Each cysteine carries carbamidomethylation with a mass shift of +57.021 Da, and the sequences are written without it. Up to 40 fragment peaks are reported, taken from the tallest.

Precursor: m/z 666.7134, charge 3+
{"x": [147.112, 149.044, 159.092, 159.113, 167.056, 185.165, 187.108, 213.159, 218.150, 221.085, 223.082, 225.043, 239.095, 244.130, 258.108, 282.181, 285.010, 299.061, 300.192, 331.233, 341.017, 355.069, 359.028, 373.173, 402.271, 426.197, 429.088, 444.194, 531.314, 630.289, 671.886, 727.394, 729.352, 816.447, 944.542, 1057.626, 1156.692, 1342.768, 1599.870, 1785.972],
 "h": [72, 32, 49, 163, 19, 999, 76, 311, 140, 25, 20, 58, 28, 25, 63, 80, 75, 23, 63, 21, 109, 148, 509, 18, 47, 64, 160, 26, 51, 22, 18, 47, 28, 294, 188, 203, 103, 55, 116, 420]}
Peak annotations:
147.11 → y1 +K
218.15 → y2 +A
331.23 → y3 +L
402.27 → y4 +A
531.31 → y5 +E
816.45 → y8 +GLD
944.54 → y9 +K
1057.63 → y10 +L
1156.69 → y11 +V
1342.77 → y12 +W
671.89 → y12^2
1599.87 → y15 +GEA
1785.97 → y17 +SV
213.16 → b2 +LV
300.19 → b3 +S
282.18 → b3-H2O
185.17 → a2
159.11 → internal VS-CO
187.11 → internal VS
244.13 → internal SVG
258.11 → internal GEA
373.17 → internal SVGE
159.09 → imm W
Potential peptides:
  LVSVGEAWVLKGLDEALAK, near certain
Chemical formula: C92H152N22O27
Intensity explained: 72%
Cleavages seen: 13 of 18

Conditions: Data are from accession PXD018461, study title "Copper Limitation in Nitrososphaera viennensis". Sample organism: Nitrososphaera viennensis EN76. Biomass filtered, bead-beating lysis, TRIzol protein extraction, methanol/acetone wash, in-solution Lys-C/trypsin digestion, desalting; 0.5 µg peptides on EASY-Spray C18, label-free DDA HCD on Q Exactive Plus. The sample: strain: EN76; material: cells; treatment: copper limitation (TETA chelator); time: 13 days; extract: TRIzol protein extract. Digested with trypsin. What were the spectra measured on? Q Exactive Plus. Multiply charged fragments may be listed at their singly charged m/z, since the data were charge-deconvoluted.